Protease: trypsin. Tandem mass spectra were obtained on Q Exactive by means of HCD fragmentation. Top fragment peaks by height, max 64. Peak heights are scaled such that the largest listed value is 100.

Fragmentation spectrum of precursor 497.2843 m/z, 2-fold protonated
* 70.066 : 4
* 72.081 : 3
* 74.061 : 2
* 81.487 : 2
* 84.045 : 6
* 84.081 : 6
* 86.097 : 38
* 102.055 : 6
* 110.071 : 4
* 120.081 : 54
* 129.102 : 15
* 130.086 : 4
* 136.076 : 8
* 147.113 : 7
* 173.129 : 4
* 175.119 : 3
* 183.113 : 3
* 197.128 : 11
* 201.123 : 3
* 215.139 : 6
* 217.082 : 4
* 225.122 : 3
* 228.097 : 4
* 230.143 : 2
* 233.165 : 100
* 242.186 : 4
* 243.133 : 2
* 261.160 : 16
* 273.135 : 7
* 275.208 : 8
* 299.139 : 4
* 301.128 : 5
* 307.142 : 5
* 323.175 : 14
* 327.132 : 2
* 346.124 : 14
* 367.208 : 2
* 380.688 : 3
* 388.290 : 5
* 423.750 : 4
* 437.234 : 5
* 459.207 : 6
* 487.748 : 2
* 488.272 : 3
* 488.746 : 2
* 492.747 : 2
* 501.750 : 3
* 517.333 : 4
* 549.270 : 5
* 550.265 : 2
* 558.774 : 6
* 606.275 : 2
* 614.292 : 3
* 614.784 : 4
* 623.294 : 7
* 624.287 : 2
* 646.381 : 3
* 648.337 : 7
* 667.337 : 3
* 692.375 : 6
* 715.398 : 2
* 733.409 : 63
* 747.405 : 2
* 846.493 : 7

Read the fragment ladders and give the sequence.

Precursor (2+) at m/z 497.2843: neutral mass 992.554 Da.

The y series goes from the C-terminus, and its starting value is water plus a proton (19.018):
y1 147.113: +128.095 = K
y2 275.208: +128.095 = K
y3 388.290: +113.082 = L/I
y4 517.333: +129.043 = E
y5 646.381: +129.048 = E
y6 733.409: +87.028 = S
y7 846.493: +113.084 = L/I
MH+ minus the last y ion: 147.07 = F

b ladder (N-terminus first), start = proton (1.007):
b2 261.160: +260.153 = a gap (could be F + L/I, in either order)
b(n) 606.275: +345.115 = an unread stretch
Last b ion to MH+ minus water: 369.28 = an unread stretch

The spectrum is assigned to FISEELKK, calculated mass 992.554 Da. Note that the steps do not separate L from I.

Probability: 0.99
Peak assignments:
immonium E-H2O: 84.045
immonium K-NH3: 84.081
immonium L/I: 86.097
immonium E: 102.055
immonium F: 120.081
y1-H2O: 129.102
y1-NH3: 130.086
y1: 147.113
int. IS-CO: 173.129
int. IS-H2O: 183.113
int. IS: 201.123
int. EL-CO: 215.139
int. SE: 217.082
int. EL-H2O: 225.122
a2: 233.165
int. LK: 242.186
int. EL: 243.133
b2: 261.160
y2: 275.208
int. SEE: 346.124
y6^2: 367.208
y3: 388.290
y7^2: 423.750
int. ISEE: 459.207
y4: 517.333
b5: 606.275
y5: 646.381
y6-H2O: 715.398
y6: 733.409
y7: 846.493